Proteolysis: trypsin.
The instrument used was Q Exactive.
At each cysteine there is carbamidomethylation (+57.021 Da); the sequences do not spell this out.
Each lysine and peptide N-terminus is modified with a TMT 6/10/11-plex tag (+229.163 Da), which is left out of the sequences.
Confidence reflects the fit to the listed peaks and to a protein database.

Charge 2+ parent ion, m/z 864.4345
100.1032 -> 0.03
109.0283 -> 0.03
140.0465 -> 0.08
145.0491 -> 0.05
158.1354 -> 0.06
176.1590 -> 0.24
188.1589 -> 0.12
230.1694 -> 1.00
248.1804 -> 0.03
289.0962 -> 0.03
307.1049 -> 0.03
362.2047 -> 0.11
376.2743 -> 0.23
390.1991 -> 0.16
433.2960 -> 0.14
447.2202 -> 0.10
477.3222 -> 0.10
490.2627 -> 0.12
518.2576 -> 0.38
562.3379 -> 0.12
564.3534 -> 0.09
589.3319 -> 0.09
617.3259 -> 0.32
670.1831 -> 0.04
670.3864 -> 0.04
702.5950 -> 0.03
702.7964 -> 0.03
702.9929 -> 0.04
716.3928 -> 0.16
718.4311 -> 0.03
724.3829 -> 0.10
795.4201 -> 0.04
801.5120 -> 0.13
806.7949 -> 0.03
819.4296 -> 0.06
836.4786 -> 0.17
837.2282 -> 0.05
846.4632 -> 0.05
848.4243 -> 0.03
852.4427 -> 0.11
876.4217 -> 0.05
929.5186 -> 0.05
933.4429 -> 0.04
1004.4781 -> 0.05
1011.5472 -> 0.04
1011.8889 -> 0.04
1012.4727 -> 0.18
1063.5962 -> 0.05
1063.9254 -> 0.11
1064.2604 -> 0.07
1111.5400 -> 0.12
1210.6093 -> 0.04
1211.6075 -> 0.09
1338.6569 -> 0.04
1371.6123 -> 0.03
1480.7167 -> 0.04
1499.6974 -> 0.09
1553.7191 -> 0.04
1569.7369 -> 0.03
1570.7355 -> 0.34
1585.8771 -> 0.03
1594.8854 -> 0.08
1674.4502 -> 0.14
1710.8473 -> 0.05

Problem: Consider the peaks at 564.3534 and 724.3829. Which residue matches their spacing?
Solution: With a residue mass of 160.0306, cysteine (C) with carbamidomethylation matches the gap of 160.0295.

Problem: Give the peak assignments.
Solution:
m/z 376.2743: y1+
m/z 477.3222: y2+
m/z 564.3534: y3+
m/z 724.3829: y4+
m/z 795.4201: y5+
m/z 852.4427: y6+
m/z 1012.4727: y7+
m/z 1111.5400: y8+
m/z 1210.6093: y9+
m/z 1338.6569: y11+
m/z 390.1991: b1+
m/z 447.2202: b2+
m/z 518.2576: b3+
m/z 617.3259: b4+
m/z 716.3928: b5+
m/z 876.4217: b6+
m/z 933.4429: b7+
m/z 1004.4781: b8+
m/z 362.2047: a1+
m/z 490.2627: a3+
m/z 589.3319: a4+
m/z 848.4243: a6+
m/z 289.0962: int(CGA)
m/z 230.1694: cleaved tag

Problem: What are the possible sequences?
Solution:
- CGAVVCGACSTK (0.99)

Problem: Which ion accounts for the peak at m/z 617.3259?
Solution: Ion: b4+. m/z: 617.3259. Corresponds to the first 4 residues (CGAV), charge 1+.